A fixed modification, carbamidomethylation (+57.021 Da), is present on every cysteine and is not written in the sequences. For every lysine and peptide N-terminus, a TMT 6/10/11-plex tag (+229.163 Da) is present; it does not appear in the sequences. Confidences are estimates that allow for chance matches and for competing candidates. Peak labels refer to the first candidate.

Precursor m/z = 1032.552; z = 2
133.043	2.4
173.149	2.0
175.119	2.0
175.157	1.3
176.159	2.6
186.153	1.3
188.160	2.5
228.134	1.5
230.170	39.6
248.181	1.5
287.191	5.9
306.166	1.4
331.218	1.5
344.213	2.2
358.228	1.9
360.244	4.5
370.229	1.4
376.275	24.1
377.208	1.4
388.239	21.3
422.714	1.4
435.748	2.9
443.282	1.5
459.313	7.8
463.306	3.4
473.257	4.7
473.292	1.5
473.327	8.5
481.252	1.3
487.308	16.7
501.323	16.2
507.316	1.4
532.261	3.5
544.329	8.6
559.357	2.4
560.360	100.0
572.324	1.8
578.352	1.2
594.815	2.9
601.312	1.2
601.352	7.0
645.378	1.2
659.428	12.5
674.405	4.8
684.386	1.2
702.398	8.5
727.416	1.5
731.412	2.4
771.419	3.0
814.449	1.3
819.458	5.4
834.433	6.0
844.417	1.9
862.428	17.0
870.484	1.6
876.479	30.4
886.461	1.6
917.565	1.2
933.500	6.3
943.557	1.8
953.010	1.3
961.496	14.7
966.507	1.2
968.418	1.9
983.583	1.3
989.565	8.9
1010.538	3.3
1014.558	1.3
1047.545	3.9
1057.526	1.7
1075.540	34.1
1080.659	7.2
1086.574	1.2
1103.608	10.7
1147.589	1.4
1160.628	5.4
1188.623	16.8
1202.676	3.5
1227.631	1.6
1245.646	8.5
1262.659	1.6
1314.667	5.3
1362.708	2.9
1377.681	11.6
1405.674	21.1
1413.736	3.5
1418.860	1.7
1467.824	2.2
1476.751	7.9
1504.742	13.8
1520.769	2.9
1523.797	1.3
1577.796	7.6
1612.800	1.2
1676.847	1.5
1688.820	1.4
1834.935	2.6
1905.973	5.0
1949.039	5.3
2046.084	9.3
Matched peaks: 376.275 is y1 +K; 463.306 is y2 +S; 560.360 is y3 +P; 659.428 is y4 +V; 819.458 is y5 +C; 876.479 is y6 +G; 989.565 is y7 +I; 1103.608 is y8 +N; 1202.676 is y9 +V; 1362.708 is y10 +C; 1520.769 is y12 +GT; 1577.796 is y13 +G; 287.191 is b1 +G; 388.239 is b2 +T; 487.308 is b3 +V; 544.329 is b4 +G; 601.352 is b5 +G; 702.398 is b6 +T; 862.428 is b7 +C; 961.496 is b8 +V; 1075.540 is b9 +N; 1188.623 is b10 +I; 1245.646 is b11 +G; 1405.674 is b12 +C; 1504.742 is b13 +V; 1688.820 is b15 +PS; 1086.574 is y8-NH3; 370.229 is b2-H2O; 684.386 is b6-H2O; 844.417 is b7-H2O; 1057.526 is b9-H2O; 1227.631 is b11-H2O; 360.244 is a2; 459.313 is a3; 674.405 is a6; 834.433 is a7; 933.500 is a8; 1047.545 is a9; 1160.628 is a10; 1377.681 is a12; 1476.751 is a13; 228.134 is internal NI; 133.043 is imm C(cam); 230.170 is tag ion
Leading candidate: GTVGGTCVNIGCVPSK [99%]
Explained intensity: 78%; Backbone bonds with an ion: 15 of 15; Observed mass: 2063.089 Da

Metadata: Organism(s): Staphylococcus aureus. Two-dimensional thermal proteome profiling (temperature and ticagrelor concentration) was used to find proteins whose stability or abundance changes when Staphylococcus aureus lysate or live cells are exposed to the antiplatelet drug ticagrelor. This was part of a study of drug combinations in Gram-positive bacteria, where ticagrelor synergised with cationic antibiotics. Recorded for this sample: tmt mix: ticagrelor doses and temperatures (2D thermal proteome profiling). enzyme=trypsin. Acquisition was done on Q Exactive.